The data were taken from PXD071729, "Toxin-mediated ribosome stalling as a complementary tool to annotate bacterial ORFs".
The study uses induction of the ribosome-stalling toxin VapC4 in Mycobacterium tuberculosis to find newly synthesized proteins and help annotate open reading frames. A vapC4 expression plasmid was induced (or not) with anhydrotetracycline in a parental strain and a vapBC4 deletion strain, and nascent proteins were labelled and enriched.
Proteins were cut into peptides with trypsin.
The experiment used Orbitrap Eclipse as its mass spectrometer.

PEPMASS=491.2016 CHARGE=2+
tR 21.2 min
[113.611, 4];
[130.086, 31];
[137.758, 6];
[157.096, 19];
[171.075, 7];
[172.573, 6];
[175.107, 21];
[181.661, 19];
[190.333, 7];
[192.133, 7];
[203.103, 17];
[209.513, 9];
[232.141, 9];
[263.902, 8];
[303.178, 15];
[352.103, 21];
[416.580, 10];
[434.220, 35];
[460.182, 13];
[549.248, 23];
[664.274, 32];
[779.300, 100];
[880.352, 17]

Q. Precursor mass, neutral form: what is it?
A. Taking the proton mass 1.00728 off the m/z and then multiplying by 2 gives 980.389 Da.

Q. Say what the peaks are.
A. 232.141 = y2 +GR | 303.178 = y3 +A | 434.220 = y4 +M | 549.248 = y5 +D | 664.274 = y6 +D | 779.300 = y7 +D | 880.352 = y8 +T | 203.103 = b2 +TT | 175.107 = a2

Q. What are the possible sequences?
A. TTDDDMAGR [99%]